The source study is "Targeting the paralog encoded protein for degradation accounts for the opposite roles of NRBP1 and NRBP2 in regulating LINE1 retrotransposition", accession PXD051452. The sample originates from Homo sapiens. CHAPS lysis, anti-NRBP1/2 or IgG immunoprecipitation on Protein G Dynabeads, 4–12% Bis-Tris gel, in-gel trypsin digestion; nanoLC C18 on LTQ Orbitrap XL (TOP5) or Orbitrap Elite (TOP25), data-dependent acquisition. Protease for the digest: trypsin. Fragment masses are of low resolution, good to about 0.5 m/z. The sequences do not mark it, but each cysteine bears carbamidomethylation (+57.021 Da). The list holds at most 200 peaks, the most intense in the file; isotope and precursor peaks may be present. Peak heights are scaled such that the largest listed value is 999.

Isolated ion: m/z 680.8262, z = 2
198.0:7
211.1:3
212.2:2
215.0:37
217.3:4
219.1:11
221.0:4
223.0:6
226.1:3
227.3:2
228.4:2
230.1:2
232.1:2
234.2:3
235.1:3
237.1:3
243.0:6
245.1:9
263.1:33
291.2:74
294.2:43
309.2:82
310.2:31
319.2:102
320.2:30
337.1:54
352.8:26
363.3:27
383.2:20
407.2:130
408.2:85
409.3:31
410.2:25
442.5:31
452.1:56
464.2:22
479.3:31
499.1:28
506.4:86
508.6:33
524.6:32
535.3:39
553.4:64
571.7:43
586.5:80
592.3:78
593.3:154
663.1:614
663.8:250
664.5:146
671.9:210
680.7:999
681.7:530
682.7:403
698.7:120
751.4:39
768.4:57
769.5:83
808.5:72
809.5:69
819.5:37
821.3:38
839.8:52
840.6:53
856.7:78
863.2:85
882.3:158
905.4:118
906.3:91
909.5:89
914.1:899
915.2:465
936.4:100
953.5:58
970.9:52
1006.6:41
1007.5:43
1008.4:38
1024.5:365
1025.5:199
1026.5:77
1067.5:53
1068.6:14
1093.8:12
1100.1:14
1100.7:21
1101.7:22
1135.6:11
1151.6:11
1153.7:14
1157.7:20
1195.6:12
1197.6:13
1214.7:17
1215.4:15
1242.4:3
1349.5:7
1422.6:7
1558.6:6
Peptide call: (+42.01)-FFDTNTSVLM(+15.99)K
Estimated probability: 0.65
Precursor neutral mass: 1359.638 Da
Annotated peaks: 294.2 = y2 | 407.2 = y3 | 506.4 = y4 | 593.3 = y5 | 808.5 = y7 | 909.5 = y8 | 1024.5 = y9 | 586.5 = y10(2+) | 337.1 = b2 | 452.1 = b3 | 553.4 = b4 | 768.4 = b6 | 1067.5 = b9 | 1006.6 = y9-H2O | 1007.5 = y9-NH3 | 319.2 = b2-H2O | 535.3 = b4-H2O | 751.4 = b6-NH3 | 936.4 = b8-H2O | 309.2 = a2 | 671.9 = p-H2O(2+) | 1025.5 = y9 isotope | 1068.6 = b9 isotope